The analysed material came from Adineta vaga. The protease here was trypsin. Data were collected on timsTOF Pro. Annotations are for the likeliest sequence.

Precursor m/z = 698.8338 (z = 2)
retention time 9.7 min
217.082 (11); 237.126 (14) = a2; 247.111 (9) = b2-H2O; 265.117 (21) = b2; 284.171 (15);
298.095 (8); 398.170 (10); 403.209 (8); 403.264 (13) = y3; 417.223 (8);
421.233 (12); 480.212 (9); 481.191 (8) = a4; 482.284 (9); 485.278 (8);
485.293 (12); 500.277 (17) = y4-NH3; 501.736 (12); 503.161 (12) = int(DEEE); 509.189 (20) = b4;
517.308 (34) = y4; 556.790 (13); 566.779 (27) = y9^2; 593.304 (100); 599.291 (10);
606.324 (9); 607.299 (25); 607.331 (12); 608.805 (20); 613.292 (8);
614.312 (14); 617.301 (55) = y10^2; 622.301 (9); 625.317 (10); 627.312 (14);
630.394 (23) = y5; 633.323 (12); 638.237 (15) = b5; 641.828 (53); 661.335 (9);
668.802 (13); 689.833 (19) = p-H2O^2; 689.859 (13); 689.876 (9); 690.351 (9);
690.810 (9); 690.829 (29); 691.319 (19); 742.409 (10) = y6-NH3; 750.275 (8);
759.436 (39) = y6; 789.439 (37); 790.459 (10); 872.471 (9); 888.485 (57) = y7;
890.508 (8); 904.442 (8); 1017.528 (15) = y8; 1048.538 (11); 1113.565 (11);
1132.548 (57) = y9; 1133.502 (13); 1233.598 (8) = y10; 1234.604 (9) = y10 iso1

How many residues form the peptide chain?
It contains 11 residues.

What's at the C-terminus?
K = lysine.

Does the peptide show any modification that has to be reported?
Modifications to report: none.

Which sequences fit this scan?
YTDEEELNKQK (prob. 0.99)

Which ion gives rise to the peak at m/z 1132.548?
m/z: 1132.548 | Ion: y9 | Description: the last 9 residues (DEEELNKQK), charge 1+

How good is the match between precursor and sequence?
Referenced to the computed m/z of 698.8332, the error is +0.9 ppm.

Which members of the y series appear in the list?
y3, y4, y5, y6, y7, y8, y9 and y10.